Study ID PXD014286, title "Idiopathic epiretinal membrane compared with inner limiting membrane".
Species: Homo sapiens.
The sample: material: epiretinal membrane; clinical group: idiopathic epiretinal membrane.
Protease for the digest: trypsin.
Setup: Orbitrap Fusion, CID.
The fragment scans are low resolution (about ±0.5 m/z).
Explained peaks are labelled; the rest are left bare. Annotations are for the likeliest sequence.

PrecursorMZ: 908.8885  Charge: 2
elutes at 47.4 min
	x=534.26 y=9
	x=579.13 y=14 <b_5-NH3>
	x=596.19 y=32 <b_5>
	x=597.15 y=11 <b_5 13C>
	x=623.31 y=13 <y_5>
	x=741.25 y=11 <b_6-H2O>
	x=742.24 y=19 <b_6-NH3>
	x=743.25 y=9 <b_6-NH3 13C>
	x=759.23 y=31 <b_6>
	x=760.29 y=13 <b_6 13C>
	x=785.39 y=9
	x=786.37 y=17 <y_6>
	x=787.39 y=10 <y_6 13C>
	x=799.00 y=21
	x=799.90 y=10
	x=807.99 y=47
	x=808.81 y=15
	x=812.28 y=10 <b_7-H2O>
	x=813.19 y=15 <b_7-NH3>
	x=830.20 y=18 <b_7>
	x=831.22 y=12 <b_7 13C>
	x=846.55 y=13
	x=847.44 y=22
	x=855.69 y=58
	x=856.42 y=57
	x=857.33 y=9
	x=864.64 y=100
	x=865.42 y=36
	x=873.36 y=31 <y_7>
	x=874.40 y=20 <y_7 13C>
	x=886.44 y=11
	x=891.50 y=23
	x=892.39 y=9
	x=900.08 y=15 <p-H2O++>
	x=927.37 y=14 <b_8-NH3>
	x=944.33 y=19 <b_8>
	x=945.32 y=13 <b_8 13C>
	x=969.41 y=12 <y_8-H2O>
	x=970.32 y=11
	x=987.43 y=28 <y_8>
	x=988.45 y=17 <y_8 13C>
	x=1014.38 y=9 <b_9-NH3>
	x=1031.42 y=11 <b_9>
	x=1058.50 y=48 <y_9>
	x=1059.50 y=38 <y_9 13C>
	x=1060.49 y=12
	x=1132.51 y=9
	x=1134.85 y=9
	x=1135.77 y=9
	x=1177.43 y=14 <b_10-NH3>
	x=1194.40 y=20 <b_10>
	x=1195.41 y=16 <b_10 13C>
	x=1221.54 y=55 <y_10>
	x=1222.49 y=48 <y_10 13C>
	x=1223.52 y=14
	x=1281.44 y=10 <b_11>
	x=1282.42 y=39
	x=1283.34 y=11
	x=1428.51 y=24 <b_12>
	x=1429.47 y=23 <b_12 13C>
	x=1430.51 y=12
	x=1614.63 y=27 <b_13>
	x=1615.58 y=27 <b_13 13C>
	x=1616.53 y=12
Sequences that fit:
1. GTC(cam)NYYANSYSFWLA | 0.99
Modifications: carbamidomethylation on C3
Molecular formula: C84H109N19O25S
Precursor error: +3.4 ppm
Cleavages seen: 9 of 14
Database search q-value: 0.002
Protein's organism: Homo sapiens
Peptide ends: one end was not made by the enzyme
Order taken from the database: G1-Y5, L14-A15